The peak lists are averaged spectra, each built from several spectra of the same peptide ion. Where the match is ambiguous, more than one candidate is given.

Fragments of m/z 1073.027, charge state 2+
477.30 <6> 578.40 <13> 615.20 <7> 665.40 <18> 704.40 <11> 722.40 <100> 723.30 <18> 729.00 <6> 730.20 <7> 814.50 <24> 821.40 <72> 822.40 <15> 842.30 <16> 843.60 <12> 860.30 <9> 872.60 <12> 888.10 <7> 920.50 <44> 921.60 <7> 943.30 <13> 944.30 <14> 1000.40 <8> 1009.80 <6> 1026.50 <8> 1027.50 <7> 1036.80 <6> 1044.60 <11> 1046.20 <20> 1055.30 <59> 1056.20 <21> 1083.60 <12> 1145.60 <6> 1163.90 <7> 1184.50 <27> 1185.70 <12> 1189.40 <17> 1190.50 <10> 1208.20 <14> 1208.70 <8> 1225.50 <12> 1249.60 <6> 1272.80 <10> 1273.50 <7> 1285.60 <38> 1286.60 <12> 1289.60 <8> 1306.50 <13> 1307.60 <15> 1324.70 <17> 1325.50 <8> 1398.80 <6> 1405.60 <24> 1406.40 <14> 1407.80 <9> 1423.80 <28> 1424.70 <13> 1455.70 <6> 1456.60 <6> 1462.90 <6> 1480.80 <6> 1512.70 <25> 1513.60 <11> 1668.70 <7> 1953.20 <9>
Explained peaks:
477.30	y4
578.40	y5 +T
665.40	y6 +S
722.40	y7 +G
821.40	y8 +V
920.50	y9 +V
1083.60	y10 +Y
1184.50	y11 +T
1285.60	y12 +T
1398.80	y13 +L
1455.70	y14 +G
1512.70	y15 +G
860.30	b8
1225.50	b11 +TTY
1324.70	b12 +V
1423.80	b13 +V
1480.80	b14 +G
1668.70	b16 +ST
704.40	y7-H2O
615.20	b5-H2O
730.20	b7-NH3
842.30	b8-H2O
843.60	b8-NH3
944.30	b9-NH3
1044.60	b10-H2O
1208.70	b11-NH3
1307.60	b12-NH3
1405.60	b13-H2O
1462.90	b14-H2O
943.30	b9-H2O or y18-H2O²⁺
723.30	y7 13C
822.40	y8 13C
921.60	y9 13C
1185.70	y11 13C
1286.60	y12 13C
1325.50	b12 13C
1406.40	b13-H2O 13C
1424.70	b13 13C
1456.60	y14 13C
1513.60	y15 13C
Ranked matches:
- EIENFGGLTTYVVGSTSNTR (0.99)
Modifications: none | Intensity explained: 70% | Cleavages seen: 12 of 19 | Protein: Uncharacterized AIM2 family protein C30D10.14 (SPBC30D10.14, O14359) | Residues: 24-43 | Order taken from the database: E1-F5, S17-R20

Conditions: The sample was taken from Schizosaccharomyces pombe. For these spectra the fragmentation method was CID. Fragment masses are of low resolution, good to about 0.5 m/z.